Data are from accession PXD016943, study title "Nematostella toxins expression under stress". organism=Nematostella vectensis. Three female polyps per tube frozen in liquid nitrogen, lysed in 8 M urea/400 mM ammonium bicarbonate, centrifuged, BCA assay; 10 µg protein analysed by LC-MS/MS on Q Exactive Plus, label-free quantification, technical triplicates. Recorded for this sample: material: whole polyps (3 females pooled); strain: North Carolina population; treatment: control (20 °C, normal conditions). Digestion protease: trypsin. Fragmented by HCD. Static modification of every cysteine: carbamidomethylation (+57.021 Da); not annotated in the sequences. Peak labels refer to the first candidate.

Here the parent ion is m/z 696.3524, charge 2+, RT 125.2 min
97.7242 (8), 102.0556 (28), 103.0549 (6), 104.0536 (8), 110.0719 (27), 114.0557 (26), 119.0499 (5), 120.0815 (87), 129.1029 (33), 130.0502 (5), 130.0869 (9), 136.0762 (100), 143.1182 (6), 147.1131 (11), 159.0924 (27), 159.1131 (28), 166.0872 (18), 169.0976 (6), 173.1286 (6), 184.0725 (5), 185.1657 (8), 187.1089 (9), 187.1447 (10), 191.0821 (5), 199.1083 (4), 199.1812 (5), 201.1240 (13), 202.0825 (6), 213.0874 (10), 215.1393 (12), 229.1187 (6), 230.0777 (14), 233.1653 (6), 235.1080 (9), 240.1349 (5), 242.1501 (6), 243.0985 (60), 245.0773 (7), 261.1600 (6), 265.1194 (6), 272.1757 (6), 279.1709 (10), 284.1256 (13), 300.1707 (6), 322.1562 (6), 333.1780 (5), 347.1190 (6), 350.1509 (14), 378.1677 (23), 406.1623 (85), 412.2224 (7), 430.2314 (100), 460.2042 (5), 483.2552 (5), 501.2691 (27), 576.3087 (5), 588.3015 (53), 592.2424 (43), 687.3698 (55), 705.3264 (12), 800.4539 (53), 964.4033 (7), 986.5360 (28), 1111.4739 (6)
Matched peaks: 102.06: immonium E | 114.06: b1 | 129.10: y1-H2O | 130.09: y1-NH3 | 136.08: immonium Y | 147.11: y1 | 159.09: immonium W | 159.11: VS-CO internal | 169.10: AP internal | 187.11: VS internal | 243.10: b2 | 272.18: WL-CO internal | 284.13: PGE internal | 300.17: WL internal | 322.16: YW-CO internal | 333.18: y3 | 350.15: YW internal | 378.17: a3 | 406.16: b3 | 412.22: y4-H2O | 430.23: y4 | 483.26: y5-H2O | 501.27: y5 | 588.30: y6 | 592.24: b4 | 687.37: y7 | 705.33: b5 | 800.45: y8 | 986.54: y9
Top candidate: [Acetyl]-AEYWLVSAPGEK [99%]
Elemental formula: C65H94N14O20 | Precursor error: +9.6 ppm | Intensity explained: 71% | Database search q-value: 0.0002 | Protein match: V-type proton ATPase subunit C (NEMVEDRAFT_v1g160000, A7RL79) | Location: 2-13 | Protein's organism: Nematostella vectensis